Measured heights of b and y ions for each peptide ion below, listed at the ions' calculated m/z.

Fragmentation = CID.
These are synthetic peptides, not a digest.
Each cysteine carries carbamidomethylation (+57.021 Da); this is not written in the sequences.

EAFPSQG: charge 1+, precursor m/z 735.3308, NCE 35
660.299/25.0 <b6+>
535.251/27.0 <y5+>
532.240/2.0 <b5+>
388.183/100.0 <y4+>
291.130/3.0 <y3+>

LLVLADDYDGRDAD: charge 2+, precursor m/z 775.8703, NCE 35
1346.659/5.0 <b12+>
1324.565/22.0 <y12+>
1231.632/17.0 <b11+>
1225.497/53.0 <y11+>
1112.413/86.0 <y10+>
1075.531/10.0 <b10+>
1041.376/93.0 <y9+>
1018.509/17.0 <b9+>
926.349/32.0 <y8+>
903.482/13.0 <b8+>
811.322/28.0 <y7+>
740.419/17.0 <b7+>
719.328/8.0 <y13++>
709.352/100.0 <b13++>
673.833/83.0 <b12++>
662.786/50.0 <y12++>
648.258/30.0 <y6+>
625.392/13.0 <b6+>
616.320/9.0 <b11++>
613.252/9.0 <y11++>
556.710/1.0 <y10++>
533.231/28.0 <y5+>
510.365/20.0 <b5+>
476.210/6.0 <y4+>
439.328/13.0 <b4+>
326.244/25.0 <b3+>
320.109/3.0 <y3+>
227.175/9.0 <b2+>

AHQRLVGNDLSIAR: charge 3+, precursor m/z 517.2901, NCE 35
991.507/2.0 <b9+>
944.516/2.0 <y9+>
845.448/12.0 <y8+>
788.426/3.0 <y7+>
762.437/2.0 <b7+>
739.913/2.0 <y13++>
705.415/3.0 <b6+>
688.376/3.0 <b13++>
674.383/8.0 <y6+>
671.383/100.0 <y12++>
607.354/14.0 <y11++>
606.347/4.0 <b5+>
596.315/5.0 <b11++>
559.356/15.0 <y5+>
552.799/17.0 <b10++>
496.257/45.0 <b9++>
493.263/28.0 <b4+>
472.762/3.0 <y9++>
446.272/24.0 <y4+>
438.744/12.0 <b8++>
423.227/2.0 <y8++>
394.717/2.0 <y7++>
381.722/5.0 <b7++>
359.240/5.0 <y3+>
353.211/19.0 <b6++>
337.162/2.0 <b3+>
303.677/7.0 <b5++>
247.135/1.0 <b4++>
246.156/2.0 <y2+>
209.103/15.0 <b2+>
175.119/2.0 <y1+>

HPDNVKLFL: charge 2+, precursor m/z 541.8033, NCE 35
945.540/31.0 <y8+>
848.488/36.0 <y7+>
804.436/15.0 <b7+>
733.461/12.0 <y6+>
691.352/19.0 <b6+>
619.418/2.0 <y5+>
563.257/16.0 <b5+>
520.349/7.0 <y4+>
476.256/55.0 <b8++>
473.274/100.0 <y8++>
464.189/3.0 <b4+>
402.722/14.0 <b7++>
392.254/5.0 <y3+>
350.146/3.0 <b3+>
279.170/37.0 <y2+>
235.119/45.0 <b2+>

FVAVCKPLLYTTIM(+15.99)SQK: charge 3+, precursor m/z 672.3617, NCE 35
1191.659/2.0 <b10+>
1028.596/6.0 <b9+>
987.482/6.0 <y8+>
934.505/5.0 <y16++>
915.512/2.0 <b8+>
884.970/100.0 <y15++>
870.957/2.0 <b15++>
849.452/8.0 <y14++>
827.441/10.0 <b14++>
824.418/11.0 <y7+>
799.918/24.0 <y13++>
753.923/1.0 <b13++>
723.371/11.0 <y6+>
719.902/2.0 <y12++>
705.375/2.0 <b6+>
697.381/3.0 <b12++>
655.855/48.0 <y11++>
646.857/9.0 <b11++>
622.323/11.0 <y5+>
607.328/1.0 <y10++>
596.333/6.0 <b10++>
577.280/5.0 <b5+>
550.786/3.0 <y9++>
514.802/2.0 <b9++>
509.239/8.0 <y4+>
494.244/6.0 <y8++>
417.250/3.0 <b4+>
412.713/2.0 <y7++>
401.718/2.0 <b7++>
362.203/4.0 <y3+>
318.181/6.0 <b3+>
247.144/7.0 <b2+>